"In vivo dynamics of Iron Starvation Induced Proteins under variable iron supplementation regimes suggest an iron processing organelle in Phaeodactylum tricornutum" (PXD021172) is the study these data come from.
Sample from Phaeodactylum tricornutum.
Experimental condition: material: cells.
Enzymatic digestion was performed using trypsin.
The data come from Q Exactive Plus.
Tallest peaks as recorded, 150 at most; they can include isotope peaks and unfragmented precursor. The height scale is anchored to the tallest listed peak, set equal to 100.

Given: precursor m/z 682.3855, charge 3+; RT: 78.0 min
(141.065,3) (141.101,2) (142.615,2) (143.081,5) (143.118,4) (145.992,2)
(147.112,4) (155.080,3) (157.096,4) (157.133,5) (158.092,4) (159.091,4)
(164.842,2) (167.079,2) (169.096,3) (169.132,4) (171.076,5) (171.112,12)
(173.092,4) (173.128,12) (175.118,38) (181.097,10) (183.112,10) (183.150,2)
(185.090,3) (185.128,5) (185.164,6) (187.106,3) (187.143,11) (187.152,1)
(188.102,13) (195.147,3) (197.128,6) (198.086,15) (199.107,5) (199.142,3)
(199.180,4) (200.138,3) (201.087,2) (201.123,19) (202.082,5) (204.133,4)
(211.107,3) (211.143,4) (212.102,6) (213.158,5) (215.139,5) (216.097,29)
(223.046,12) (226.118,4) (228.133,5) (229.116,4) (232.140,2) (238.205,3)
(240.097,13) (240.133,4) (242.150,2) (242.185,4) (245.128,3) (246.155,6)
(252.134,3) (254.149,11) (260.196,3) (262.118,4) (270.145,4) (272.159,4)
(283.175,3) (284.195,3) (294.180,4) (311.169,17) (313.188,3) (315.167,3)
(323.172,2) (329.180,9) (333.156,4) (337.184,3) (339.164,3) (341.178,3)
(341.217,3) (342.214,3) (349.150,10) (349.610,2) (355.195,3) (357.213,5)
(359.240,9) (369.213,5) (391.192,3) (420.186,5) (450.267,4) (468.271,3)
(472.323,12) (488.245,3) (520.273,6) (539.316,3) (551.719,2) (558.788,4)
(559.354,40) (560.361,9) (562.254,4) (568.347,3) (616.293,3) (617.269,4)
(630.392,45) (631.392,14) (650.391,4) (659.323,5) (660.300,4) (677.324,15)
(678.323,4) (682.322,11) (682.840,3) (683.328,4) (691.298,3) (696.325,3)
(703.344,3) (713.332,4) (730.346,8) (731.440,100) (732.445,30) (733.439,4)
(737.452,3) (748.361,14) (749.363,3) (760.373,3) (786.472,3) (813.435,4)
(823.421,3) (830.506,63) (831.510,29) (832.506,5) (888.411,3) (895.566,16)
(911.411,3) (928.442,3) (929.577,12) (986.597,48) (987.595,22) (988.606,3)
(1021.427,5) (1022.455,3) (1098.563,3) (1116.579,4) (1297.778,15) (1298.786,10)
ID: NTISNFAPTIGVVTASLIAR
Confidence: high, 99%
Modifications: none | Calculated monoisotopic mass: 2044.1317 Da | Precursor error: +1.5 ppm | Share of listed intensity explained: 73% | Bonds covered: 14 of 19 | Neutral mass: 2044.135 Da | Residues whose order the peaks leave open: N1-T2, S4-F6, P8-I10
Explained peaks: internal AP-CO 141.101, internal IG-CO 143.118, internal TA-H2O 155.080, internal GV 157.096, internal IA-CO 157.133, y1-NH3+ 158.092, internal AP 169.096, internal IG 171.112, internal TA 173.092, internal IS-CO 173.128, y1+ 175.118, internal PT-H2O 181.097, internal IS-H2O 183.112, internal IA 185.128, internal TI-CO 187.143, a2+ 188.102, internal TI-H2O 197.128, b2-H2O+ 198.086, internal PT 199.107, internal VV 199.142, internal IS 201.123, internal SN 202.082, internal TI 215.139, b2+ 216.097, y2+ 246.155, internal APT-H2O 252.134, internal TIG-H2O 254.149, internal NF 262.118, internal APT 270.145, internal TIG 272.159, b3-H2O+ 311.169, internal ISN 315.167, b3+ 329.180, internal NFA 333.156, y3-NH3+ 342.214, internal SNF 349.150, internal GVVT 357.213, y3+ 359.240, internal PTIG 369.213, internal SNFA 420.186, y4+ 472.323, y5+ 559.354, y5+ 13C 560.361, y6+ 630.392, y6+ 13C 631.392, b6-NH3+ 660.300, b6+ 677.324, b6+ 13C 678.323, b7-H2O+ 730.346, y7+ 731.440, y7+ 13C 732.445, b7+ 748.361, b7+ 13C 749.363, y8+ 830.506, y8+ 13C 831.510, b9-H2O+ 928.442, y9+ 929.577, y10+ 986.597, y10+ 13C 987.595, y10+ 13C2 988.606, b11-H2O+ 1098.563, y13+ 1297.778, y13+ 13C 1298.786